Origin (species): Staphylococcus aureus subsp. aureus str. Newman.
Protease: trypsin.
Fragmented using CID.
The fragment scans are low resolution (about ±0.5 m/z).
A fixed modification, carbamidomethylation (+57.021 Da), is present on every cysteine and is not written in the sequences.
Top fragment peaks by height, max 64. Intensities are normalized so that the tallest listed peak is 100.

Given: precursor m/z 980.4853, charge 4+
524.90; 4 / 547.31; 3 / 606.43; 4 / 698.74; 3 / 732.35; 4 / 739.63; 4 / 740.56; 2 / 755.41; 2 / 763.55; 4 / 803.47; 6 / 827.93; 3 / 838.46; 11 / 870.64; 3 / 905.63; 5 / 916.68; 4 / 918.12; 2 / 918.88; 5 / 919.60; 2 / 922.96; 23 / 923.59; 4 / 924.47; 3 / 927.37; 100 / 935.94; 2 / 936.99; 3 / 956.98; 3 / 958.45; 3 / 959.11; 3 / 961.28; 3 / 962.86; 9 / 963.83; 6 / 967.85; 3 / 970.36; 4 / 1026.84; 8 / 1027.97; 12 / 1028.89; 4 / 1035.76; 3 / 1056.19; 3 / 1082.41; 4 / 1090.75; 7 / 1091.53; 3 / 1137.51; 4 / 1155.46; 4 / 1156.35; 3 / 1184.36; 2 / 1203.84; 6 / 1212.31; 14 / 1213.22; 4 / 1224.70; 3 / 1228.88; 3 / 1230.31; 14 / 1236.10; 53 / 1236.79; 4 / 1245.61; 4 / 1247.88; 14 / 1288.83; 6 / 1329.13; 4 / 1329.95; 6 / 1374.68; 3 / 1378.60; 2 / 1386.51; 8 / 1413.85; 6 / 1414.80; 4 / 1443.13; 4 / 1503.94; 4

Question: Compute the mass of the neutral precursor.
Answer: Take the m/z, subtract 1.00728, multiply what remains by 4, and you get 3917.912 Da.

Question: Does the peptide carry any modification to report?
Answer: The answer is no.

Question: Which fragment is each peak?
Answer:
- 547.31: b5-H2O
- 838.46: y7
- 1026.84: y18^2
- 1027.97: b27^3
- 1090.75: y19^2
- 1212.31: y21^2
- 1245.61: b11-NH3
- 1247.88: y22^2
- 1329.13: y23^2
- 1386.51: y24^2

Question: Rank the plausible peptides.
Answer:
  LTPPRQENVLNYANEQLEEQNSKGDNVVDINSYK, 0.99

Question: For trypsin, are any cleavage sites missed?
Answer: Missed cleavages: 2; C-terminal to R5 and K23.